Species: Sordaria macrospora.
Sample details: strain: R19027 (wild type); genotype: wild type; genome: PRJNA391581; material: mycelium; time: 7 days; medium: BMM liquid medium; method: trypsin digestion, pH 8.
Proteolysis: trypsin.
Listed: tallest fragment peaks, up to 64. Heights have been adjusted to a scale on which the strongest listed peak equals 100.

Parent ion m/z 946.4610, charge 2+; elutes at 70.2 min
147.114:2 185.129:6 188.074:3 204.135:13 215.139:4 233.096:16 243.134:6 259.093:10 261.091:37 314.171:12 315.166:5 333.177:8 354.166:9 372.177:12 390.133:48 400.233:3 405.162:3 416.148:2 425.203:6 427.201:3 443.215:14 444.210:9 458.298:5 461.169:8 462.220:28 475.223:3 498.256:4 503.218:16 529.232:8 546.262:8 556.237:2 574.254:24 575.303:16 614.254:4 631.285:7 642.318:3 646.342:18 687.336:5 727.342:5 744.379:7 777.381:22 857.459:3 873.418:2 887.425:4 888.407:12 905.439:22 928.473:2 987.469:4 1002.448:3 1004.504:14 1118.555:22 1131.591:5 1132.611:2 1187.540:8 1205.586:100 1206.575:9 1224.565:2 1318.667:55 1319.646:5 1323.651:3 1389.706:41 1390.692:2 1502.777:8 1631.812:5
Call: MEELAISNVQMAIEEGK
Match confidence: secure
Theoretical neutral mass: 1890.9067 Da
Error: +0.4 ppm
Bond coverage: 15 of 16
Protein match: Glyoxylate reductase (SMACR_03031, A0A8S8ZVV4)
Location: 357-373
Protein's organism: Sordaria macrospora
Order taken from the database: M1-E2
What each peak is: y_11+ 1205.59 | y_12+ 1318.67 | b_3+ 390.13 | y_13+ 1389.71 | b_2+ 261.09 | y_4+ 462.22 | b_5+ 574.25 | y_10+ 1118.56 | y_8+ 905.44 | y_7+ 777.38 | y_6+ 646.34 | y_5+ 575.30 | a_2+ 233.10 | b_4+ 503.22 | internal-EELA 443.22 | y_9+ 1004.50 | y_2+ 204.14 | internal-ELA 314.17 | b_8+ 888.41 | internal-EEL 372.18 | internal-EE 259.09 | internal-EEL-H2O 354.17 | y_4-H2O+ 444.21 | y_14+ 1502.78 | y_3+ 333.18 | a_5+ 546.26 | internal-LA 185.13 | internal-EL 243.13 | y_3-H2O+ 315.17 | y_15+ 1631.81 | b_6+ 687.34 | internal-EL-CO 215.14 | y_8-H2O+ 887.43 | b_9+ 987.47 | a_4+ 475.22 | b_5-H2O+ 556.24 | y_1+ 147.11